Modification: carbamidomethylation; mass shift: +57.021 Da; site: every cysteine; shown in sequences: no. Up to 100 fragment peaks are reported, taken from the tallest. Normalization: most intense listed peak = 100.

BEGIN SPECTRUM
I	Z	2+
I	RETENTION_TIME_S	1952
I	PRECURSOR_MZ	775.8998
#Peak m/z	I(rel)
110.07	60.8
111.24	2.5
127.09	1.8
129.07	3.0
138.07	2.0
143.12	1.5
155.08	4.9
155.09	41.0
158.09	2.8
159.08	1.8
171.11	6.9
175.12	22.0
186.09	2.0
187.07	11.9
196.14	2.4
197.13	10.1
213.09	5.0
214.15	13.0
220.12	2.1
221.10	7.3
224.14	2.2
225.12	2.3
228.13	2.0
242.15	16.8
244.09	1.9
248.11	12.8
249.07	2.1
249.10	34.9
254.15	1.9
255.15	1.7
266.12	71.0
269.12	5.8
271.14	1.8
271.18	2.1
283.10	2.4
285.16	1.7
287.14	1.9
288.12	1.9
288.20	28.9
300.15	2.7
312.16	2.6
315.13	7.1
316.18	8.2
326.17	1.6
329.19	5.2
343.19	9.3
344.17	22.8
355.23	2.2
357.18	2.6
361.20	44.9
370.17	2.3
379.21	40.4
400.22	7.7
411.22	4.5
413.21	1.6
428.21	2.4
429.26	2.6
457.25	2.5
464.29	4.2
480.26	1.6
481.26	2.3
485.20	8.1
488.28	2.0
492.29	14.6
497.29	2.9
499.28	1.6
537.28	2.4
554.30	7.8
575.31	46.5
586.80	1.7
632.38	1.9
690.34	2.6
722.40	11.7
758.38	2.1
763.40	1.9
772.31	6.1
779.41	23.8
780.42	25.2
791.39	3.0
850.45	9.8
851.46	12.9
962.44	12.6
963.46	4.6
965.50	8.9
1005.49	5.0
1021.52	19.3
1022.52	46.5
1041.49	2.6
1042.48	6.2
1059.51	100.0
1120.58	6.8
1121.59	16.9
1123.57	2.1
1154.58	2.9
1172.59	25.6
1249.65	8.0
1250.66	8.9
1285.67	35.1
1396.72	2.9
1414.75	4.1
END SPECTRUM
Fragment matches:
y1: 175.12
y2: 288.20
y4: 488.28
y5: 575.31
y6: 690.34
y7: 791.39
y10: 1059.51
y11: 1172.59
y11 2+: 586.80
y12: 1285.67
b2: 266.12
b3: 379.21
b4: 492.29
y1-NH3: 158.09
y2-NH3: 271.18
y3-NH3: 400.22
y10-H2O: 1041.49
y10-NH3: 1042.48
y11-H2O: 1154.58
b2-H2O: 248.11
b2-NH3: 249.10
b3-H2O: 361.20
a4: 464.29
int PG-CO: 127.09
int PG: 155.08
int SA: 159.08
int QI-CO: 214.15
int QI: 242.15
int PGN: 269.12
int SAE: 288.12
int QIL: 355.23
int PGNT: 370.17
int PGNTD: 485.20
immonium H: 110.07
Leading candidate: HQILPGNTDSAEIR
Certainty: 0.99
Theoretical neutral mass: 1549.7849 Da | Matched intensity: 58% | Cleavages seen: 9 of 13 | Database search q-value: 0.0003 | Protein: Collagen alpha-1(VII) chain (COL7A1, Q02388) | Taxon: Homo sapiens | Precursor neutral mass: 1549.785 Da | Order not fixed by the main ion series: H1-Q2, P5-N7, A11-E12
Probably co-isolated: GEIGAVGNAGPAGPAGPR, 2+, precursor 774.40. Ions: b2 187.07, b3 300.15, b4 357.18, b5 428.21, y5 497.29, y6 554.30, y8 722.40, y9 779.41, y10 850.45, y12 1021.52, y13 1120.58

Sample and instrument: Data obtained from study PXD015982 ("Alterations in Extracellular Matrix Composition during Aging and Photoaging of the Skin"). The sample material stems from Homo sapiens. Recorded for this sample: material: skin, hip. Enzyme: trypsin. Note that the instrument was LTQ Orbitrap Velos.